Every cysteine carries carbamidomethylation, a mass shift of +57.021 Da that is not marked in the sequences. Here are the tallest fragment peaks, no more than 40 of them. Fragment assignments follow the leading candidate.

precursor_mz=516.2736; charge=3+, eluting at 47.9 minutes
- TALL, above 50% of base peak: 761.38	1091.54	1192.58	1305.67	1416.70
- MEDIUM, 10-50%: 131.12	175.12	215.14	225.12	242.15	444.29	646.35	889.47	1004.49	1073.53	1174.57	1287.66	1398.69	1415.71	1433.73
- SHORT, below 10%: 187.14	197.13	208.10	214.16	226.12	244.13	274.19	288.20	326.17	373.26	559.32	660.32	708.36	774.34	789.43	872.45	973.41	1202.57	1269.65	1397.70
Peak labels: y1 (175.12); internal LT-CO (187.14); internal LT-H2O (197.13); a2 (214.16); internal LT (215.14); b2-NH3 (225.12); b2 (242.15); internal DK (244.13); y2 (274.19); y3 (373.26); y4 (444.29); y5 (559.32); y6 (646.35); y13-H2O²⁺ (708.36); y7 (761.38); y8-NH3 (872.45); y8 (889.47); y9 (1004.49); y10-H2O (1073.53); y10 (1091.54); b11 (1174.57); y11 (1192.58); y12-H2O (1287.66); y12 (1305.67); y13-H2O (1415.71); y13-NH3 (1416.70); y13 (1433.73)
Potential peptides:
  IQLTSDKDSDAVVR: confident, 99%
Modified residues: none; Bonds covered: 13 of 13; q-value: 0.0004; Precursor neutral mass: 1545.799 Da

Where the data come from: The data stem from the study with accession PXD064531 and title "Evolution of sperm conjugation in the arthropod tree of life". Proteins were digested with trypsin. MS/MS acquired on Orbitrap Fusion Lumos.